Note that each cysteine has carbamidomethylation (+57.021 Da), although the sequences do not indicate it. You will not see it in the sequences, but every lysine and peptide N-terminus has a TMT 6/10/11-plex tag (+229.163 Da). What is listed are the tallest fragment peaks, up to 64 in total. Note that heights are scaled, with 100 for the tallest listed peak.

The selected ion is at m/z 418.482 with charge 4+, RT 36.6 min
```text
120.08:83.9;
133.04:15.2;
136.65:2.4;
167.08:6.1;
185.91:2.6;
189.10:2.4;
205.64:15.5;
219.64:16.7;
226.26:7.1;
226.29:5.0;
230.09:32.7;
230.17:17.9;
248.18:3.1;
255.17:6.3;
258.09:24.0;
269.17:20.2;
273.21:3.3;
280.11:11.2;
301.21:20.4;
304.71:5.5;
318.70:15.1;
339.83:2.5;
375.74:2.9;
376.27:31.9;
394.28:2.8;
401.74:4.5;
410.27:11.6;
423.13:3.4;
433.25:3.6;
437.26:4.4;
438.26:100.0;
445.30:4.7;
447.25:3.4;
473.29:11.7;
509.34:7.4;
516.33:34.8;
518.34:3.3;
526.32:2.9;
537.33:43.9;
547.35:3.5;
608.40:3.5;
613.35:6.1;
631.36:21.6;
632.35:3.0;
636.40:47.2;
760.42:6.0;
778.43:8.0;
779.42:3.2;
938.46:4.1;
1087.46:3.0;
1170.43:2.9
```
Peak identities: 376.27 y1 | 445.30 y2 | 516.33 y3 | 631.36 y4 | 778.43 y5 | 938.46 y6 | 301.21 b1 | 438.26 b2 | 219.64 b2²⁺ | 537.33 b3 | 269.17 b3²⁺ | 636.40 b4 | 318.70 b4²⁺ | 447.25 b6²⁺ | 613.35 y4-H2O | 760.42 y5-H2O | 273.21 a1 | 410.27 a2 | 509.34 a3 | 608.40 a4 | 230.09 int PC-CO | 258.09 int PC | 423.13 int CFD | 120.08 Imm-F | 133.04 Imm-C(cam) | 230.17 cleaved tag
Top candidate: AHVVPCFDAS(-h2o)K (probable)
PTMs: dehydration on S10 | Elemental formula: C70[13C]8H121N17[15N]2O19S | Matched intensity: 83% | Cleavages seen: 10 of 10 | Protein: Filamin-A (FLNA, P21333) | Taxon: Homo sapiens | Order not fixed by the main ion series: none

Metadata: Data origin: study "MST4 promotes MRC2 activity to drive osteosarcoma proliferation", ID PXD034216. Derived from Homo sapiens. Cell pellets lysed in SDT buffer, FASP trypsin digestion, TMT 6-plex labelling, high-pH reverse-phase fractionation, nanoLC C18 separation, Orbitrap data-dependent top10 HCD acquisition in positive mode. Experimental condition: strain: SaOS-2; material: osteosarcoma cells; tmt mix: MST4 overexpression and empty vector control, three replicates each. Proteolysis: trypsin. Tandem mass spectra were obtained on Orbitrap Fusion by means of HCD fragmentation.